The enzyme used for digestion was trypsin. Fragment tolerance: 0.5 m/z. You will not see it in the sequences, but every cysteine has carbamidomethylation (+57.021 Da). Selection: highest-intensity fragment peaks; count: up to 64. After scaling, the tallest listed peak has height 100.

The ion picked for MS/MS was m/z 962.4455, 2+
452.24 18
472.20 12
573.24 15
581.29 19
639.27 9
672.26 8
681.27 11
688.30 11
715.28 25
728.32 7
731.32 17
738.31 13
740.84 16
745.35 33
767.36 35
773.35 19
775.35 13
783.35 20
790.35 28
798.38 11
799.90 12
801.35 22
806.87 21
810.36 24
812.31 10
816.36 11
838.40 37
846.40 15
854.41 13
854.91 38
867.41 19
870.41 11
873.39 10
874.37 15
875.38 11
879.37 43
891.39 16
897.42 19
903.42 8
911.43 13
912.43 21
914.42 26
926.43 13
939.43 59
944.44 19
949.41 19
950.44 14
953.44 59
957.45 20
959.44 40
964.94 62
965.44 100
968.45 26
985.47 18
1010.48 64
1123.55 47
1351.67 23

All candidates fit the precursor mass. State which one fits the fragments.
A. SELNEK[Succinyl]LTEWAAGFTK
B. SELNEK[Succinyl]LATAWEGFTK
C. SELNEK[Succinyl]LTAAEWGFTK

B

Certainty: 0.90
Ion assignments: {"y4": 452.24, "y5 +E": 581.29, "y6 +W": 767.36, "y7 +A": 838.40, "y8 +T": 939.43, "y9 +A": 1010.48, "y10 +L": 1123.55, "y11 +K[Succinyl]": 1351.67, "y12++ +E": 740.84, "y14++ +LN": 854.91, "b5": 573.24, "b6 +K[Succinyl]": 801.35, "b7 +L": 914.42, "b8 +A": 985.47, "b11++ +TAW": 672.26, "b6-H2O": 783.35, "b7-NH3": 897.42, "b8-NH3": 968.45, "a6": 773.35, "a8": 957.45, "p-H2O++": 953.44}